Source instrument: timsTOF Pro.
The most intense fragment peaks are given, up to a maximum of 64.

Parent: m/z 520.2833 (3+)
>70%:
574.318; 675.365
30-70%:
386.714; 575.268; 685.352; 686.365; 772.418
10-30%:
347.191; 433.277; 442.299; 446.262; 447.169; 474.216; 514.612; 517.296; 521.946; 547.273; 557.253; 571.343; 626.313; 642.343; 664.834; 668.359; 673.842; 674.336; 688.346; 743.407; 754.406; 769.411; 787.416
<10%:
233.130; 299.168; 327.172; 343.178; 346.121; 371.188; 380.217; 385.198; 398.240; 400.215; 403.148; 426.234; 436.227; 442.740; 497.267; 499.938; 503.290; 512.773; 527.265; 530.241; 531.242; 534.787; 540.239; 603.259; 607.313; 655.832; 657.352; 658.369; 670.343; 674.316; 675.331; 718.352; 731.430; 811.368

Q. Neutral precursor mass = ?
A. With 1.00728 as the proton mass, (m/z − 1.00728) × 3 = 1557.828 Da.

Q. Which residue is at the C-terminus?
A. It is lysine (K).

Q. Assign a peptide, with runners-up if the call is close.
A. VIKTEDTPTGAVAEK [confident]

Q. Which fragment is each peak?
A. 299.168 int(GAVA), 346.121 int(TED), 347.191 y3, 386.714 y8 2+, 426.234 int(PTGAV), 442.299 b4, 442.740 b8 2+, 446.262 y4, 447.169 int(TEDT), 474.216 int(KTED), 497.267 int(PTGAVA), 512.773 b10-H2O 2+, 517.296 y5, 571.343 b5, 574.318 y6, 642.343 b13 2+, 657.352 y7-H2O, 664.834 y13-H2O 2+, 668.359 b6-H2O, 673.842 y13 2+, 675.365 y7, 686.365 b6, 754.406 y8-H2O, 769.411 b7-H2O, 772.418 y8, 787.416 b7

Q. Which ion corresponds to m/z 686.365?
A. You are looking at b6 at m/z 686.365, which corresponds to the first 6 residues (VIKTED), charge 1+.

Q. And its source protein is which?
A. Late embryogenesis abundant protein At3g53040-like (LOC101494467, A0A1S2Y0W2, Cicer arietinum), residues 238 to 252.